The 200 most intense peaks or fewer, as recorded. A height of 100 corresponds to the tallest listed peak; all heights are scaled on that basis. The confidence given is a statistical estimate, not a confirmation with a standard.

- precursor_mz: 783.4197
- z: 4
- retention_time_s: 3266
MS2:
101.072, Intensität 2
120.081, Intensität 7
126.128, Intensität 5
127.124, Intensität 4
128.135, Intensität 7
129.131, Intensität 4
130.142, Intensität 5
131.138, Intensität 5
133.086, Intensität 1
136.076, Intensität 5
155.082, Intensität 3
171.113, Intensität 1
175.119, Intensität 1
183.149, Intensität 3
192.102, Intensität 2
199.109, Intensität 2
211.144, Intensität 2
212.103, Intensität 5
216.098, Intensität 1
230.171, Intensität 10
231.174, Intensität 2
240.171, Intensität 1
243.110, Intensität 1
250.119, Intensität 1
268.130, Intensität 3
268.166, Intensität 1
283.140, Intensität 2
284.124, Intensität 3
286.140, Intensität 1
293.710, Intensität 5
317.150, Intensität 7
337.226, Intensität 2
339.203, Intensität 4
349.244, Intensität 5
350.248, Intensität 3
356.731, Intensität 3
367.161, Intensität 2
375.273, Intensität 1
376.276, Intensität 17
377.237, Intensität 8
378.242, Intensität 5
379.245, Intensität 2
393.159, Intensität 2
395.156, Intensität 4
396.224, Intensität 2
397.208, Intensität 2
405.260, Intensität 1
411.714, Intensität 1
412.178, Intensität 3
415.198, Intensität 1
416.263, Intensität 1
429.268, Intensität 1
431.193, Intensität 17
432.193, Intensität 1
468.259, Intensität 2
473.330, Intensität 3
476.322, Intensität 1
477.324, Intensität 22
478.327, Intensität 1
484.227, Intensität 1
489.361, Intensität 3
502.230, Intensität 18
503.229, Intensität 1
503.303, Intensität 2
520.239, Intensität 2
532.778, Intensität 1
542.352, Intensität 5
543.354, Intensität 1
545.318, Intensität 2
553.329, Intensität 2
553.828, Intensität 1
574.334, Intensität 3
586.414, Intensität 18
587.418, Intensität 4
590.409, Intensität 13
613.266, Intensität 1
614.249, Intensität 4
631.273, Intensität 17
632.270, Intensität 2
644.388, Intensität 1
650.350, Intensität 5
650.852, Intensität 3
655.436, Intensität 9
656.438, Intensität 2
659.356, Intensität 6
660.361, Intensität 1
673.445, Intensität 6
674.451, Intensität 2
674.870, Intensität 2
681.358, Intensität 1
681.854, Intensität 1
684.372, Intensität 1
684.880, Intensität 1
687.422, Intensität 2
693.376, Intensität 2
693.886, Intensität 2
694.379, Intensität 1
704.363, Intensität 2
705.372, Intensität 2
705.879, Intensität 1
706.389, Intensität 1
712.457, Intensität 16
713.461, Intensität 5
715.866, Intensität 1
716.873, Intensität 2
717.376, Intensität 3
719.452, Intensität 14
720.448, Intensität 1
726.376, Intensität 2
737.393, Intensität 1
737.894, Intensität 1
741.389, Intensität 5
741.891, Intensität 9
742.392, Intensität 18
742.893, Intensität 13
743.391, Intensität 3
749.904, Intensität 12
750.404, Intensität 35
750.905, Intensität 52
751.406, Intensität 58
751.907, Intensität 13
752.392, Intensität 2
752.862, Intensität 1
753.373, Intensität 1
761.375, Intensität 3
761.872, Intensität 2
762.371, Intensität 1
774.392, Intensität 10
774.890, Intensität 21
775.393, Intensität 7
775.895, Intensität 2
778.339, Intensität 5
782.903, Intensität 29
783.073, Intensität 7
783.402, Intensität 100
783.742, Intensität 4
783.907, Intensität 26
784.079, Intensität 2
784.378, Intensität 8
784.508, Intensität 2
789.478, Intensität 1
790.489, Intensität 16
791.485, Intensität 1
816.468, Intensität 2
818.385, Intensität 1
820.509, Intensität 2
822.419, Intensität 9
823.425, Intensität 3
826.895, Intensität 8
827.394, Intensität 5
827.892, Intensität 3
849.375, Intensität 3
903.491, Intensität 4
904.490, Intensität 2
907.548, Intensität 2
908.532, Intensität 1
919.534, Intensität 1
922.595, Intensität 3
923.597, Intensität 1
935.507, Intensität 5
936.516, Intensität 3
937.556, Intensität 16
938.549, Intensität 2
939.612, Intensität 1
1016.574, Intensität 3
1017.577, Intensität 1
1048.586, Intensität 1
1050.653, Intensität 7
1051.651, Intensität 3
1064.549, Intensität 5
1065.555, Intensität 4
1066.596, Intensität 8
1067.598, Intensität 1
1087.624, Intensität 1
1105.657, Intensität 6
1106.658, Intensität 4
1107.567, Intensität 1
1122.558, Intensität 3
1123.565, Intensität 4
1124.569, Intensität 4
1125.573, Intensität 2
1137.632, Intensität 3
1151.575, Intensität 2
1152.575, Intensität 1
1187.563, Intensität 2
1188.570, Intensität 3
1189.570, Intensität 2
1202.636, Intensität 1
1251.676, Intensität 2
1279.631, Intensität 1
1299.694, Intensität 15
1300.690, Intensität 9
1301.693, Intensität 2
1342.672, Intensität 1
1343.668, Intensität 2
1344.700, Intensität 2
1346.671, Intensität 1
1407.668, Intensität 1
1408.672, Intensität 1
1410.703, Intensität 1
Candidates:
  [TMT6plex]-ESVNYLESQQNMFLIPTSFSPLK[TMT6plex] - 0.99
Mass error: +1.1 ppm | Bond coverage: 14 of 22
Explained peaks: 376.276 [y1] | 489.361 [y2] | 586.414 [y3] | 293.710 [y3²⁺] | 673.445 [y4] | 337.226 [y4²⁺] | 820.509 [y5] | 907.548 [y6] | 1105.657 [y8] | 553.329 [y8²⁺] | 545.318 [b3] | 659.356 [b4] | 822.419 [b5] | 935.507 [b6] | 1064.549 [b7] | 1151.575 [b8] | 1279.631 [b9] | 655.436 [y4-H2O] | 1087.624 [y8-H2O] | 101.072 [Q immonium] | 120.081 [F immonium] | 136.076 [Y immonium] | 230.171 [intact tag] | 126.128 [tag reporter] | 127.124 [tag reporter] | 128.135 [tag reporter] | 129.131 [tag reporter] | 130.142 [tag reporter] | 131.138 [tag reporter] | 231.174 [intact tag iso1] | 553.828 [y8²⁺ iso1] | 587.418 [y3 iso1] | 656.438 [y4-H2O iso1] | 660.361 [b4 iso1] | 674.451 [y4 iso1] | 823.425 [b5 iso1] | 936.516 [b6 iso1] | 1065.555 [b7 iso1] | 1106.658 [y8 iso1] | 1152.575 [b8 iso1]
Probably co-isolated: [TMT6plex]-GAALLGPLQPGELSELASGLAR [z=3] - 175.119 [y1] | 416.263 [y4] | 429.268 [b3] | 542.352 [b4] | 574.334 [y6] | 712.457 [b6] | 903.491 [y9] | 922.595 [b8] | 1016.574 [y10] | 1050.653 [b9] | 1202.636 [y12] | 1299.694 [y13]

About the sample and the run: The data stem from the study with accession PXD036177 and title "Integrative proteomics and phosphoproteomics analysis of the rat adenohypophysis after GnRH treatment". Sample from Rattus norvegicus. Experimental condition: material: adenohypophysis; multiplexed conditions: negative control and GnRH (gonadorelin) treated. Proteolysis: trypsin. Spectra were acquired by HCD fragmentation; the instrument was Q Exactive HF.